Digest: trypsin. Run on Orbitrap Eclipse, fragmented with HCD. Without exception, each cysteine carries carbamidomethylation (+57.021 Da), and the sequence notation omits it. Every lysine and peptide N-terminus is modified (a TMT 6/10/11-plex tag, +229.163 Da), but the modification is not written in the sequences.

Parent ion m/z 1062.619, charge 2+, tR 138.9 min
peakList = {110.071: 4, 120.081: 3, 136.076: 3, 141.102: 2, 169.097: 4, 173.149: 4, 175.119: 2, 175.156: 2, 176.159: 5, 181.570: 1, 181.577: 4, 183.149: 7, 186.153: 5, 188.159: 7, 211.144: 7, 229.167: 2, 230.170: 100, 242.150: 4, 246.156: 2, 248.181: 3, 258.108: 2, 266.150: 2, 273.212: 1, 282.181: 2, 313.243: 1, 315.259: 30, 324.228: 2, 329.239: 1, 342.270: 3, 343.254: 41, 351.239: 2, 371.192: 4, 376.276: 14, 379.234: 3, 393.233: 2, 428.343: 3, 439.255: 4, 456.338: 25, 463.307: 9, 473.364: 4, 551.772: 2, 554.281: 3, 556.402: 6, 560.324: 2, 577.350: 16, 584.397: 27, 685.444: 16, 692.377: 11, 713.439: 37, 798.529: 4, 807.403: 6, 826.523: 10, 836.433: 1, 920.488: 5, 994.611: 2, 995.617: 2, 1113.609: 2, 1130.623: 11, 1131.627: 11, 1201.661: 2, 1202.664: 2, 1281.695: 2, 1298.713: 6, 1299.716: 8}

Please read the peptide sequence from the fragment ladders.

Neutral precursor mass: 2123.223 Da, from m/z 1062.619 at charge 2+.

y series, read from the C-terminus, beginning at water plus a proton (19.018):
y1 376.276: +357.258 = K(+229.16)
y2 463.307: +87.031 = S
y3 577.350: +114.043 = N
y4 692.377: +115.027 = D
y5 807.403: +115.026 = D
y6 920.488: +113.085 = L/I
y8 1130.623: +210.135 = a mass that would fit L/I + P
y9 1201.661: +71.038 = A
y10 1298.713: +97.052 = P
From: last y ion; to: whole peptide (MH+); difference: 825.52 = a gap of unknown composition

Take a proton (1.007) as the start and read the b series from the N-terminus:
b1 343.254: +342.247 = L/I with the terminal +229.16
b2 456.338: +113.084 = L/I
b3 584.397: +128.059 = Q
b4 713.439: +129.042 = E
b5 826.523: +113.084 = L/I
b7 994.611: +168.088 = a mass that would fit A + P

These steps get as far as LLQELPA{210.135}LDDNSK, leaving the gaps open. L is written for L/I.

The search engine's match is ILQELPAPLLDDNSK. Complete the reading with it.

PL weighs 210.137, for the gap of 210.135.
Calculated mass 2123.224 Da; observed 2123.223 Da.

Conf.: almost certain
What each peak is:
mz,ion
376.276,y1+
463.307,y2+
577.350,y3+
692.377,y4+
807.403,y5+
920.488,y6+
1130.623,y8+
1201.661,y9+
1298.713,y10+
343.254,b1+
456.338,b2+
584.397,b3+
713.439,b4+
826.523,b5+
994.611,b7+
560.324,y3-NH3+
1281.695,y10-NH3+
315.259,a1+
428.343,a2+
556.402,a3+
685.444,a4+
798.529,a5+
141.102,int PA-CO
169.097,int PA
183.149,int LP-CO
211.144,int LP
242.150,int LQ
258.108,int QE
266.150,int PAP
282.181,int LPA
324.228,int PLL
371.192,int LQE
379.234,int LPAP
439.255,int PLLD
554.281,int PLLDD
230.170,tag ion
995.617,b7+ isotope
1131.627,y8+ isotope
1202.664,y9+ isotope
1299.716,y10+ isotope